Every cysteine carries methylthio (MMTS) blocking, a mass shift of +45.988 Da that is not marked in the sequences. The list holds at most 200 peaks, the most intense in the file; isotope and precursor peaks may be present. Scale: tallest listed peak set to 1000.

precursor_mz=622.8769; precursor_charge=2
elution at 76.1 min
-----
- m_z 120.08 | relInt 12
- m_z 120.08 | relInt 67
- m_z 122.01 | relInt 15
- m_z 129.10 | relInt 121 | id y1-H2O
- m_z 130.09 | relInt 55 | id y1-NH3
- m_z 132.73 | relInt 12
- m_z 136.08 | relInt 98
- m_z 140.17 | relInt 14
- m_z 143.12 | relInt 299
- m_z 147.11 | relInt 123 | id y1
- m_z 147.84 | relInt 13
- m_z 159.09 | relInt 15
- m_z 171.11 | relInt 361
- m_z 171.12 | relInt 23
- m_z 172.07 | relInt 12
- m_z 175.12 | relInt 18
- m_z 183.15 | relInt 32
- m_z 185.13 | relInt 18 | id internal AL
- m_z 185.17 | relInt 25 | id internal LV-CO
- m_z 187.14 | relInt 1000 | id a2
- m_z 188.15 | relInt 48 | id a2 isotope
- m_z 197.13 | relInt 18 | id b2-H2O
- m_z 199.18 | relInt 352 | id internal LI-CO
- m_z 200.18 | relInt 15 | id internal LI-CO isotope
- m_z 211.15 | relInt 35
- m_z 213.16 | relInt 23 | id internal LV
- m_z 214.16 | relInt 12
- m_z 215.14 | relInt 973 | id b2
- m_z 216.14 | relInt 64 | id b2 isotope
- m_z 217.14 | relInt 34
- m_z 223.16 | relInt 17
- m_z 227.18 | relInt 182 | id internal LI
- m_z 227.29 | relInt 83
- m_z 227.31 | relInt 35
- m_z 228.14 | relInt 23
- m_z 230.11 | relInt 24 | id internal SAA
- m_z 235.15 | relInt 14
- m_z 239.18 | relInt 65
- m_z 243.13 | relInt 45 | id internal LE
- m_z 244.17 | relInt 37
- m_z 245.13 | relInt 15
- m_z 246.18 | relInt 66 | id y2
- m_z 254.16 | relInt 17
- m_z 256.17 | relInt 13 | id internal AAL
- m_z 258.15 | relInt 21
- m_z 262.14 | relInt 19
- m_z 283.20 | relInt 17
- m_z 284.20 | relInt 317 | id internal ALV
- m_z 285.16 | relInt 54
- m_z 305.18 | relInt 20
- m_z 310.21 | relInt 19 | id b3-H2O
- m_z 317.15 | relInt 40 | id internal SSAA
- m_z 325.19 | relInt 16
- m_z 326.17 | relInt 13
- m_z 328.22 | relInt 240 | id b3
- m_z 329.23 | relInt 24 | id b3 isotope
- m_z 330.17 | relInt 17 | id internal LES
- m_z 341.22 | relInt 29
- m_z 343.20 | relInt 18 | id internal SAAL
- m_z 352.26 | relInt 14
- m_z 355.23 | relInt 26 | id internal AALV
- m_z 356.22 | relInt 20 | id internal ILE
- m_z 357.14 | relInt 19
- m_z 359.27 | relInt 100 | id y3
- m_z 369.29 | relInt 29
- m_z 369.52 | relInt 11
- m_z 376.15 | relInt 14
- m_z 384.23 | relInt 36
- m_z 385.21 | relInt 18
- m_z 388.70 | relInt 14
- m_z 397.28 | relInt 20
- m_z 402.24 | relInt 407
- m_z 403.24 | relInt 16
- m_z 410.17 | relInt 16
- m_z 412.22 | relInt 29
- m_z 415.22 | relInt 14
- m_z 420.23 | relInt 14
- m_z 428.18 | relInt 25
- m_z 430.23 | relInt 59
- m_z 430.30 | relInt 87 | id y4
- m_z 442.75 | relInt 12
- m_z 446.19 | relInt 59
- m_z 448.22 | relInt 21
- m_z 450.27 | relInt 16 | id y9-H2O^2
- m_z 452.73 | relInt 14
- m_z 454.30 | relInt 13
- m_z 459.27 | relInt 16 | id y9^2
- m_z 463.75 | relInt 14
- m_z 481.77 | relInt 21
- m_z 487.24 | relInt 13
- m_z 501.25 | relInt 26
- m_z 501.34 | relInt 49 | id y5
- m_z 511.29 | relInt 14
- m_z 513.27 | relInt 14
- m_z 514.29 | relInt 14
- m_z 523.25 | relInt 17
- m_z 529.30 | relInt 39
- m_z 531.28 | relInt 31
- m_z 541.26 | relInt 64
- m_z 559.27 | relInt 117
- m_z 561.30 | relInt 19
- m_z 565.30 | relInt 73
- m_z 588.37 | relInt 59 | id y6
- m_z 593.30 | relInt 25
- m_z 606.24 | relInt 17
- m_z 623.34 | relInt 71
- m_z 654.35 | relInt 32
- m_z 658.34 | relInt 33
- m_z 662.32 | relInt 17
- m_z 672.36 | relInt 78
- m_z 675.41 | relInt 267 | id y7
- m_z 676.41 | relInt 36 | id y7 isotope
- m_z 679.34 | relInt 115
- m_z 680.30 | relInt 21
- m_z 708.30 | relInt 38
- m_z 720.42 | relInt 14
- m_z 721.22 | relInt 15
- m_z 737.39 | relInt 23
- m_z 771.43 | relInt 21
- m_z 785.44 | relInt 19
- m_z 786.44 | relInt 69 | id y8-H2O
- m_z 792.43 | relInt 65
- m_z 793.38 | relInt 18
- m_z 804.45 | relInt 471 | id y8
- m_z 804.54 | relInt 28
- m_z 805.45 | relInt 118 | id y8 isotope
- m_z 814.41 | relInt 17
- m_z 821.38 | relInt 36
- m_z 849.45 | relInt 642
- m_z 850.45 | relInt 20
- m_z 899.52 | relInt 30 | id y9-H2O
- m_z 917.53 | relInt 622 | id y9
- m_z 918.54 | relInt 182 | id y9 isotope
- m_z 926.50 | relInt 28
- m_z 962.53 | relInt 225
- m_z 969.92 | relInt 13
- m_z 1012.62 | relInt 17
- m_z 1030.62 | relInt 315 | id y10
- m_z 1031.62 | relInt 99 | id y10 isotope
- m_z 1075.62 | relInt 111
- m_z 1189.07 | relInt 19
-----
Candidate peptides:
1) TLILESSAALVK | 99%
Elemental formula: C56H101N13O18
Theoretical neutral mass: 1243.7388 Da
Mass error: +0.4 ppm
Explained intensity: 58%
Backbone bonds with an ion: 10 of 11

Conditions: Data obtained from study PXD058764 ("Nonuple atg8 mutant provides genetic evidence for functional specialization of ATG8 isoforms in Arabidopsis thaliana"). Derived from Arabidopsis thaliana. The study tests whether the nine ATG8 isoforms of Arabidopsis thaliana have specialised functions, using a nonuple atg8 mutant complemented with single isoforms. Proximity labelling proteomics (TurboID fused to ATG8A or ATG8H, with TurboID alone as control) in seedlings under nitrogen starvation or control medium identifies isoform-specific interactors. Protease: trypsin. The peptide ions were fragmented by HCD; the mass spectrometer was Orbitrap Exploris 480.